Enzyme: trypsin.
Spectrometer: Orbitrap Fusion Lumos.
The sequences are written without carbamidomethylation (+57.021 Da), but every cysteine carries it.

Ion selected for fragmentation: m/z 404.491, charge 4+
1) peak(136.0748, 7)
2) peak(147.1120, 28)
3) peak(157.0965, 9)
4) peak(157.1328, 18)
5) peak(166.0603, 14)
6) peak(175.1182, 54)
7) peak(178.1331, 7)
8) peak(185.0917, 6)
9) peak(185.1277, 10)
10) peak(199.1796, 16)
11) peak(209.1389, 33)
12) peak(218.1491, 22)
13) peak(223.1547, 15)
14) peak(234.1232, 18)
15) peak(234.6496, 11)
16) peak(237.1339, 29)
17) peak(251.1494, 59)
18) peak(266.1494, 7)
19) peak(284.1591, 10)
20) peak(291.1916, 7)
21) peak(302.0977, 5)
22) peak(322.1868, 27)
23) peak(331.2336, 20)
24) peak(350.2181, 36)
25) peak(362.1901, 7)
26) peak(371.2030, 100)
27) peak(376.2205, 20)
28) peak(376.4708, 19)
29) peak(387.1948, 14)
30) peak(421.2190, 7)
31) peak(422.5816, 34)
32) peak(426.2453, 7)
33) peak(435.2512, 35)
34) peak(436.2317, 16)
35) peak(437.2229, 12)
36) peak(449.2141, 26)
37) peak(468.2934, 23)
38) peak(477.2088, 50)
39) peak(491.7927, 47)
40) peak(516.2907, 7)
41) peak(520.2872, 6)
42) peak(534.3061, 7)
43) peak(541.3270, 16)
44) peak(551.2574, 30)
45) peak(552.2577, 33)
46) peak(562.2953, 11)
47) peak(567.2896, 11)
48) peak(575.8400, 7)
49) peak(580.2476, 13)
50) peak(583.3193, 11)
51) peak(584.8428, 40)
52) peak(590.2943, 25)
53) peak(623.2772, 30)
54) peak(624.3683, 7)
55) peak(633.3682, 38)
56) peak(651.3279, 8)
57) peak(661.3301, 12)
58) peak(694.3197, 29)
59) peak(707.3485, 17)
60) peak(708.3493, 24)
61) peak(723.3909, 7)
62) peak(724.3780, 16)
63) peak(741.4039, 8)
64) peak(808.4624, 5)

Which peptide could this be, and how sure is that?
LHVPSVIKPTRPDR [secure]

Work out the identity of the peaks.
157.0965 [internal PS-CO]; 175.1182 [y1]; 185.0917 [internal PS]; 209.1389 [internal HV-CO]; 223.1547 [a2]; 237.1339 [internal HV]; 251.1494 [b2]; 266.1494 [internal VPS-H2O]; 284.1591 [internal VPS]; 350.2181 [b3]; 371.2030 [y6++]; 376.2205 [y13++++]; 376.4708 [y13++++ isotope]; 387.1948 [y3]; 421.2190 [internal HVPS]; 422.5816 [y11+++]; 426.2453 [y7-H2O++]; 435.2512 [y7++]; 491.7927 [y8++]; 516.2907 [b5-H2O]; 534.3061 [b5]; 541.3270 [y9++]; 567.2896 [internal PTRPD]; 575.8400 [y10-H2O++]; 584.8428 [y10++]; 624.3683 [y11-H2O++]; 633.3682 [b6]; 723.3909 [y6-H2O]; 724.3780 [y6-NH3]; 741.4039 [y6]